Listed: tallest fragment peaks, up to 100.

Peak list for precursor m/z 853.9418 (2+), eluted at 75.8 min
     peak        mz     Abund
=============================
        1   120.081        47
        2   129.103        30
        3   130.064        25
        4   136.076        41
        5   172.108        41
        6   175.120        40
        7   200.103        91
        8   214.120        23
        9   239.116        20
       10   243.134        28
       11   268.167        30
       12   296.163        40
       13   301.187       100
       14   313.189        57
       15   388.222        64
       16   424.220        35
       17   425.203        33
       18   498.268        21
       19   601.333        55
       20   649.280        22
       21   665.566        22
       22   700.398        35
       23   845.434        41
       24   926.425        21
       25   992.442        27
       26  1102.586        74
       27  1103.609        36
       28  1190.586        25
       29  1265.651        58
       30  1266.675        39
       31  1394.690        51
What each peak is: 301.187 -> y3, 200.103 -> b2, 1102.586 -> y12, 388.222 -> y4, 1265.651 -> y13, 313.189 -> b3, 601.333 -> y7, 1394.690 -> y14, 136.076 -> immonium Y, 845.434 -> prec-17(2+), 172.108 -> a2, 296.163 -> b3-17, 700.398 -> y8, 424.220 -> b4-18, 425.203 -> b4-17, 129.103 -> y1-18, 243.134 -> internal IE, 214.120 -> internal VGG
Sequence: QAIEYGTLMVGGVSPGK
ID confidence: very strong, 99%
Mods: none
Share of listed intensity explained: 71%
Order not shown by the fragments: Q1-A2, G6-M9, G11-V13, P15-K17

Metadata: Proteins were subjected to digestion with trypsin. The instrument was Q Exactive HF.